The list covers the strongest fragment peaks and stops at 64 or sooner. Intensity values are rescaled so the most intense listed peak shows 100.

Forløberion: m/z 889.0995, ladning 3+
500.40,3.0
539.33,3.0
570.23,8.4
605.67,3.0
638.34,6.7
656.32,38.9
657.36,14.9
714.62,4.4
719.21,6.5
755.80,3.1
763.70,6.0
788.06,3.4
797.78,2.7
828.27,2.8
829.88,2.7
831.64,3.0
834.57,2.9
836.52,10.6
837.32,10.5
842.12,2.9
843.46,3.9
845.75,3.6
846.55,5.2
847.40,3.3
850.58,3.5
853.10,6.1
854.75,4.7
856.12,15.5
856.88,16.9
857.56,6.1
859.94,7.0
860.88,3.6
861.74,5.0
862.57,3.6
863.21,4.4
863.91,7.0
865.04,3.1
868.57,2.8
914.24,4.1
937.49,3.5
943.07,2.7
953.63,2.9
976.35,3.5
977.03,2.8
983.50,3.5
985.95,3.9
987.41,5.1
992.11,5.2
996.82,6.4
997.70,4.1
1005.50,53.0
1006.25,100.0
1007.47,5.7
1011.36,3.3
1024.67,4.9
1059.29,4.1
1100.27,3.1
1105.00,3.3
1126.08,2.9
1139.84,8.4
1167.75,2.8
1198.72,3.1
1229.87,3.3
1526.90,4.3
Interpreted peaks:
843.46	y9
1139.84	y12
570.23	y12^2+
831.64	y18^2+
656.32	b7
850.58	b9
1526.90	b17
539.33	b6-18
638.34	b7-18
Best match: GVADDVVPPGPGPAPEAPAQEGPGSGSPR
Est. probability: 0.90
Also possible: none
PTMs: none
Chemical formula: C114H177N33O41
Precursor mass error: -0.5 ppm
Bond coverage: 5 of 28
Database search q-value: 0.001
Protein's organism: Homo sapiens
Neutral mass: 2664.277 Da

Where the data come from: The sample was taken from Homo sapiens. Sample conditions: strain: 38HK (HPV38 E6/E7-transformed keratinocytes); material: nuclear protein extract; extract: tandem affinity purification (IgG then calmodulin). The proteins had been digested by trypsin. Which instrument and fragmentation? LTQ Orbitrap Elite and CID. MS2 resolution: low (0.5 m/z tolerance).